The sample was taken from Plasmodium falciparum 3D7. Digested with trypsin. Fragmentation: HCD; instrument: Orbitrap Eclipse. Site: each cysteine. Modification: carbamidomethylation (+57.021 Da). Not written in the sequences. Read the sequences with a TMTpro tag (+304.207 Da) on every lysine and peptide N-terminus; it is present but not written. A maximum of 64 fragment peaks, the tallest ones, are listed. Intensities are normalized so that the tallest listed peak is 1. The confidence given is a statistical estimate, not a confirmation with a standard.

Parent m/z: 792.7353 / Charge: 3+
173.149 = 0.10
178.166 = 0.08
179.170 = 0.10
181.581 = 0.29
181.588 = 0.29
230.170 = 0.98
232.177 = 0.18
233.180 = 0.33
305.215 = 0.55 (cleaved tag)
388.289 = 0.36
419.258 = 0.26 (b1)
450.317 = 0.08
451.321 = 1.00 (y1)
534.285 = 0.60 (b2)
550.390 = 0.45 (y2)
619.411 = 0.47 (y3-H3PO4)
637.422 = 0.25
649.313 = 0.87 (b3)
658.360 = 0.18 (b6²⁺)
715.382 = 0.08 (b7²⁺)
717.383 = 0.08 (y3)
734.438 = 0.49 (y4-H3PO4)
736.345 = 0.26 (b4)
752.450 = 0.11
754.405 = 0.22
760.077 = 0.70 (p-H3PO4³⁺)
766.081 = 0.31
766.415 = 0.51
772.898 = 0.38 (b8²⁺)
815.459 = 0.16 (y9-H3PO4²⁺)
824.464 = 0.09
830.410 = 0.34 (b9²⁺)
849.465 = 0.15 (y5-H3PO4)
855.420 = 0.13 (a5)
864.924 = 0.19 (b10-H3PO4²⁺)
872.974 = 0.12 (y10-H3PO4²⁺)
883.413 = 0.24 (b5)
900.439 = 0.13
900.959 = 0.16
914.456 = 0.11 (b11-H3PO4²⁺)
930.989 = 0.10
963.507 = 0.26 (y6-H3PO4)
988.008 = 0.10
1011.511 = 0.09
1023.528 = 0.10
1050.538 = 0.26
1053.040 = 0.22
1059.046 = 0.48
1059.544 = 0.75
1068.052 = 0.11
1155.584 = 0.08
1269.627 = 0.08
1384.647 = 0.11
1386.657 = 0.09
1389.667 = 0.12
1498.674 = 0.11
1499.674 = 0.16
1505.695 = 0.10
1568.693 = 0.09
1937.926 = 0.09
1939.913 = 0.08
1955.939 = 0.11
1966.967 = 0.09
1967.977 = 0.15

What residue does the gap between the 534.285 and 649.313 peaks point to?
Observed 115.028, residue mass 115.027, matched to aspartate (D).

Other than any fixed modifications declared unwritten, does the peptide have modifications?
Yes. Modification list: phosphorylation on S10.

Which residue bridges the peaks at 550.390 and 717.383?
The two peaks differ by 166.993; this matches serine (S) with phosphorylation, residue mass 166.998.

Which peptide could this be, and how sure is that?
NDDSFKNDDS(+79.97)VK
Certainty: 0.99

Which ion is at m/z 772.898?
mz=772.898; ion=b8²⁺; description=the first 8 residues (NDDSFKND), charge 2+

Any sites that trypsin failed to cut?
Cleavage was missed after K6, for a total of 1.

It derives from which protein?
Probable cytosolic iron-sulfur protein assembly protein CIAO1 homolog (PF3D7_1209400, Q8I5V5), residues 192 to 203.